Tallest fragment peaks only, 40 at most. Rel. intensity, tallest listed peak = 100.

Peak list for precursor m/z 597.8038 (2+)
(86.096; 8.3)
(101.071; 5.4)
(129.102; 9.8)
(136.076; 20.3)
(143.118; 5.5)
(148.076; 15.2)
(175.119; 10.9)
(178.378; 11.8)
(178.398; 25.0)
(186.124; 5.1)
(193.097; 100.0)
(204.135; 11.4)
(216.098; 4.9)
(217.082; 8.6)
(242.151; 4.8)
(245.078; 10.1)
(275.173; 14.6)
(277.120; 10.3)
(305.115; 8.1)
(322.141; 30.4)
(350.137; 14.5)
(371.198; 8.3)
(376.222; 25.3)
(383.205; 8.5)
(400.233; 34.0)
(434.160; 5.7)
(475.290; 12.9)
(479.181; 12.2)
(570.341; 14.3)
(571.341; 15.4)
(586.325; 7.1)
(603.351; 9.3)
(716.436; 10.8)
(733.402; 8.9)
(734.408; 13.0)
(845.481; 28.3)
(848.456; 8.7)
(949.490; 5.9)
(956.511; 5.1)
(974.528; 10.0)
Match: [Carbamidomethyl]-YEELQVTAGK (confidence 85%)
Formula: C52H83N13O19; Calculated monoisotopic mass: 1193.5928 Da; Matched intensity: 61%; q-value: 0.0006; Protein match: Keratin, type II cytoskeletal 79 (KRT79, Q5XKE5); Protein's organism: Homo sapiens; Observed mass: 1193.593 Da; Stretches of unproven order: G9-K10
Annotation: 193.097 = a1 | 322.141 = a2 | 845.481 = y8 | 376.222 = y4 | 136.076 = imm(Y) | 275.173 = y3 | 350.137 = b2 | 475.290 = y5 | 479.181 = b3 | 204.135 = y2 | 716.436 = y7 | 974.528 = y9 | 129.102 = y1-H2O | 603.351 = y6 | 371.198 = ELQ internal | 86.096 = imm(L/I) | 586.325 = y6-NH3 | 101.071 = imm(Q) | 186.124 = y2-H2O | 956.511 = y9-H2O | 242.151 = LQ internal

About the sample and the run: The biological material was derived from Homo sapiens. Experimental condition: material: facial skin (microdermabrasion sample). The peptides result from digestion with trypsin. Spectra were acquired by HCD fragmentation; the instrument was Orbitrap Fusion Lumos.